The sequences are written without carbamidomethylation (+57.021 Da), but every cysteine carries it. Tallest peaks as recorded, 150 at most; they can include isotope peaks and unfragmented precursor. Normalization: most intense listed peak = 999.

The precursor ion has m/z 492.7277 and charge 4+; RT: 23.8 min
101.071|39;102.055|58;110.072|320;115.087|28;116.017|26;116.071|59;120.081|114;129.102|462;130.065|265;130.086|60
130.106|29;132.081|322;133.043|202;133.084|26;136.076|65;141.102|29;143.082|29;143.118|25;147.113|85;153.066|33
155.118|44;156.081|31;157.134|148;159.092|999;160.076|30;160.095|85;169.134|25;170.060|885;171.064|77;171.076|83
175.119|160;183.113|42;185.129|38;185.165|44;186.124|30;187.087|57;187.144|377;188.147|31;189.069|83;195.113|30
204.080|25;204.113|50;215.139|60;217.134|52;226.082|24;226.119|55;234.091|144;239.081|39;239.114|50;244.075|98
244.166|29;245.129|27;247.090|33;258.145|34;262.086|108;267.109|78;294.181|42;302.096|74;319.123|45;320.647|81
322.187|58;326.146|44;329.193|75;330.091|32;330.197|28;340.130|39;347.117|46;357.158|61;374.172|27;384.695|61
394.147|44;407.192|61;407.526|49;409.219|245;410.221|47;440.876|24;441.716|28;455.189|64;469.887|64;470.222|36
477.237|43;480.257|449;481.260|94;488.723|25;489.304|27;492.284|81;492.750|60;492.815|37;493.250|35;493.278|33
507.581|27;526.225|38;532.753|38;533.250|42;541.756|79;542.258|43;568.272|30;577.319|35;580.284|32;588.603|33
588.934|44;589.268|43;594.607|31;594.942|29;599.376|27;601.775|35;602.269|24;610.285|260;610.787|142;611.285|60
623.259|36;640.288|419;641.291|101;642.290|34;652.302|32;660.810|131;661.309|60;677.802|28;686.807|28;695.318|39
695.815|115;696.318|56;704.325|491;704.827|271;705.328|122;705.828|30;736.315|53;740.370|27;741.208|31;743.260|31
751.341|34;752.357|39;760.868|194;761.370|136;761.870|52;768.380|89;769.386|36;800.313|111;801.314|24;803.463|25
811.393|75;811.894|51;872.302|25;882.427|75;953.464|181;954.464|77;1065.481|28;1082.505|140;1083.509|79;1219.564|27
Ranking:
  WCTISTHEANKCASFR (99%)
PTMs: only the fixed ones; Formula: C83H126N26O26S2; Theoretical neutral mass: 1966.8778 Da; Mass error: +2.0 ppm; Explained intensity: 63%; Backbone bonds with an ion: 15 of 15; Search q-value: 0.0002; Organism: Bos taurus; Measured neutral mass: 1966.882 Da; Residues whose order the peaks leave open: none
Explained peaks: immonium E 102.06, immonium H 110.07, immonium F 120.08, immonium C(cam) 133.04, immonium W 159.09, immonium W iso1 160.10, y1 175.12, internal-TI-28 187.14, internal-TI-28 iso1 188.15, internal-TI 215.14, internal-CT-28 234.09, internal-TH 239.11, internal-CT-18 244.08, internal-CT 262.09, internal-HE 267.11, a2 319.12, y5^2+ 320.65, y2 322.19, internal-STH 326.15, b2 347.12, y6^2+ 384.70, y10^3+ 407.19, y10^3+ iso1 407.53, y3 409.22, y3 iso1 410.22, y11^3+ 440.88, y7^2+ 441.72, internal-STHE 455.19, y12^3+ 469.89, y12^3+ iso1 470.22, y8^2+ 477.24, y4 480.26, y4 iso1 481.26, y13^3+ 507.58, y9-18^2+ 532.75, y9-18^2+ iso1 533.25, y9^2+ 541.76, y9^2+ iso1 542.26, y15^3+ 594.61, y15^3+ iso1 594.94, y10-17^2+ 601.78, y10^2+ 610.29, y10^2+ iso1 610.79, y10^2+ iso2 611.29, y5-17 623.26, y5 640.29, y5 iso1 641.29, y5 iso2 642.29, y11-17^2+ 652.30, y11^2+ 660.81, y11^2+ iso1 661.31, y12-18^2+ 695.32, y12-17^2+ 695.82, y12-17^2+ iso1 696.32, y12^2+ 704.33, y12^2+ iso1 704.83, y12^2+ iso2 705.33, y12^2+ iso3 705.83, b12-17^2+ 736.32, y13-17^2+ 752.36, y13^2+ 760.87, y13^2+ iso1 761.37, y13^2+ iso2 761.87, y6 768.38, y6 iso1 769.39, y14^2+ 811.39, y14^2+ iso1 811.89, y7 882.43, y8 953.46, y8 iso1 954.46, y9-17 1065.48, y9 1082.51, y9 iso1 1083.51, y10 1219.56

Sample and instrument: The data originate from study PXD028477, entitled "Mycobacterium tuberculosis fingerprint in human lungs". Species listed for the study: Homo sapiens and Mycobacterium tuberculosis H37Rv. The sample: material: exhaled breath condensate; extract: total protein, trypsin digest. Proteolysis was carried out with trypsin. These spectra were measured on Q Exactive HF-X.